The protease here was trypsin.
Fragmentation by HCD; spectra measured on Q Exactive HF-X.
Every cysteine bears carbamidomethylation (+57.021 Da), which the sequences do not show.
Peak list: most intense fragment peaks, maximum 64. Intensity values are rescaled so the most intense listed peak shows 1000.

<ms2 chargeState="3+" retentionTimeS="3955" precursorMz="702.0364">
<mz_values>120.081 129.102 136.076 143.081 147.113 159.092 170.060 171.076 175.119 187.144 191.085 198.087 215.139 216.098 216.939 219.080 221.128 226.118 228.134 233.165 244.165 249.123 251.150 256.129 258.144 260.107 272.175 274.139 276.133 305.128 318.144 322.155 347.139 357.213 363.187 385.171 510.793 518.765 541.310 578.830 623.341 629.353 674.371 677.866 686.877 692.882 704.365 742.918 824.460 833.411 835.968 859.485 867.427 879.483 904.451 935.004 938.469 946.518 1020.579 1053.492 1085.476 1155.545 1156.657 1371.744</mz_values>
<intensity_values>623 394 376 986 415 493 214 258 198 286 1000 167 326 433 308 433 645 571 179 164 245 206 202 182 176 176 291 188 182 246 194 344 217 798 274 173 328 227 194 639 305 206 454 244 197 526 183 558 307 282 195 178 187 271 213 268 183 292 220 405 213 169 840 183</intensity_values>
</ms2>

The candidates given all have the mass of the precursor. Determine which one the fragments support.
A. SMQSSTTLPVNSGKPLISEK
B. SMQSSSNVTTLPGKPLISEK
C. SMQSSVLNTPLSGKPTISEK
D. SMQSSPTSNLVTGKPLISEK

Selected: C, SMQSSVLNTPLSGKPTISEK.

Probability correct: 99%
Matched peaks: 129.102 [y1-18], 147.113 [y1], 191.085 [a2], 219.080 [b2], 256.129 [internal-SSV-18], 258.144 [y2-18], 274.139 [internal-SSV], 347.139 [b3], 363.187 [y3], 578.830 [y11(2+)], 629.353 [y12(2+)], 674.371 [y6], 677.866 [y13-17(2+)], 742.918 [y14(2+)], 835.968 [y16(2+)], 859.485 [y8], 879.483 [y17(2+)], 935.004 [y18-17(2+)], 946.518 [y9], 1156.657 [y11], 1371.744 [y13]